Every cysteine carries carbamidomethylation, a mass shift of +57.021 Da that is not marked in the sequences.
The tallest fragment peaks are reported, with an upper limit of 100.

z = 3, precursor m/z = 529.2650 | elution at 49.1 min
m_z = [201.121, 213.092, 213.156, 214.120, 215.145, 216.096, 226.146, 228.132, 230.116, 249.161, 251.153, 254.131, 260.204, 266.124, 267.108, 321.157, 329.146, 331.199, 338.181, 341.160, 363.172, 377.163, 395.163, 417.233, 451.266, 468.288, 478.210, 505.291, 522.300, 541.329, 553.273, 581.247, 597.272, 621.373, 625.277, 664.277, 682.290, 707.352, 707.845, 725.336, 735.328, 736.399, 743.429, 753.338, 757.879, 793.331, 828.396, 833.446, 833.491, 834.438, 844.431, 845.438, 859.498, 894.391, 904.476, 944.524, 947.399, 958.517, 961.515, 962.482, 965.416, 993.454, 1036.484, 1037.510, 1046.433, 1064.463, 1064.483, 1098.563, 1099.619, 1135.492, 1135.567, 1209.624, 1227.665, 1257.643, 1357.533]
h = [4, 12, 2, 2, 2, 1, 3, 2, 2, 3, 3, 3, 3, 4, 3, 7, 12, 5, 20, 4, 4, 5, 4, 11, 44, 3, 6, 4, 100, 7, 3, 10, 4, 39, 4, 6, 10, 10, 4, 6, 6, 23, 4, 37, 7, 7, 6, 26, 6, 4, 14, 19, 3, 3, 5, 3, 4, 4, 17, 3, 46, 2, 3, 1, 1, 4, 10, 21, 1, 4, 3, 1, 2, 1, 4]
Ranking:
1. ATWEHGAPDVALYR | near certain, 99%
Modifications: none; Elemental formula: C72H104N20O21; Precursor error: +2.9 ppm; Share of listed intensity explained: 70%; Bond coverage: 11 of 13; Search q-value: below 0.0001; Residues the ladder does not order: W3-E4, Y13-R14
Peak annotations:
  266.124 internal-HGA
  267.108 internal-EH
  321.157 y2-NH3
  338.181 y2
  341.160 b3-H2O
  377.163 b7^2+
  417.233 y7^2+
  451.266 y3
  522.300 y4
  621.373 y5
  625.277 b5
  664.277 b6-H2O
  682.290 b6
  707.352 y12^2+
  725.336 a7
  735.328 b7-H2O
  736.399 y6
  753.338 b7
  757.879 y13^2+
  833.446 y7
  904.476 y8
  947.399 b9-H2O
  961.515 y9
  965.416 b9
  1036.484 a10
  1064.483 b10
  1098.563 y10
  1209.624 y11-H2O

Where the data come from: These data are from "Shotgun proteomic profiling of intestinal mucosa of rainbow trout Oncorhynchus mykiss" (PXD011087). Species: Oncorhynchus mykiss. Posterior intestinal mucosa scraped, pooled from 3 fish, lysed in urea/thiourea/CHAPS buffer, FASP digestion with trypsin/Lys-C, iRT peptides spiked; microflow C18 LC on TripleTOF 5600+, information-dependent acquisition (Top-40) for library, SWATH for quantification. Conditions of this sample: material: posterior intestinal mucosa; treatment: Yersinia ruckeri biotype 1 (CSF007-82) bath exposure; time: 3 days post exposure; extract: FASP tryptic digest. The enzyme used for digestion was trypsin. The instrument in this experiment was TripleTOF 5600.